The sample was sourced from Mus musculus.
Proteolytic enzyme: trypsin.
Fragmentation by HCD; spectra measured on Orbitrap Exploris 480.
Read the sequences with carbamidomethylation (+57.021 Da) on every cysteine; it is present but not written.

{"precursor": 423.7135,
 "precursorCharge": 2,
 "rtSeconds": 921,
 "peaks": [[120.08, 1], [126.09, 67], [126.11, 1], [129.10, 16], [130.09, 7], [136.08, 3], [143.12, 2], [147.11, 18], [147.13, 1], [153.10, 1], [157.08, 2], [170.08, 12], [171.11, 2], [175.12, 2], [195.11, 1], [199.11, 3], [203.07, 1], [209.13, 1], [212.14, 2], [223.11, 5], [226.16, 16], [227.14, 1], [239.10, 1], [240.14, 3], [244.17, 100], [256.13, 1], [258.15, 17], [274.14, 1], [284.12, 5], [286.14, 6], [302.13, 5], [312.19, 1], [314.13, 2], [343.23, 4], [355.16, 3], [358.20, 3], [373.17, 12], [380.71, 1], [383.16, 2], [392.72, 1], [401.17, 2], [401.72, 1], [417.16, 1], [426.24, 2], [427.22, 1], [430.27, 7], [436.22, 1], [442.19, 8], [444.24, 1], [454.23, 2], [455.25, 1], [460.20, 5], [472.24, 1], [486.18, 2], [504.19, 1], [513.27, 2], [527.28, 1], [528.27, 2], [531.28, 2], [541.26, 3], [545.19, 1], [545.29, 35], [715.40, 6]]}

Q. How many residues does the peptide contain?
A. The peptide has 7 residues.

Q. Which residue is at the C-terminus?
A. K, that is, lysine.

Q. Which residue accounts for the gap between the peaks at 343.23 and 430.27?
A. Measured gap 87.04 versus residue mass 87.03: a match to serine (S).

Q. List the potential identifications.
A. SK(mal)DSVPK, 0.99

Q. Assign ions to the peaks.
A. y2 = 244.17, y5 = 545.29, y1 = 147.11, y2-H2O = 226.16, y1-H2O = 129.10, y4 = 430.27, y1-NH3 = 130.09, b2-H2O = 284.12, b2 = 302.13, y3 = 343.23, b4-H2O = 486.18, internal-DS = 203.07, y5-H2O = 527.28, b4 = 504.19, a2 = 274.14, y2-NH3 = 227.14, b3 = 417.16

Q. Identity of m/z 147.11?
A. m/z 147.11: y1, the last residue (K), charge 1+.

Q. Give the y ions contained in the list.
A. y1, y2, y3, y4 and y5.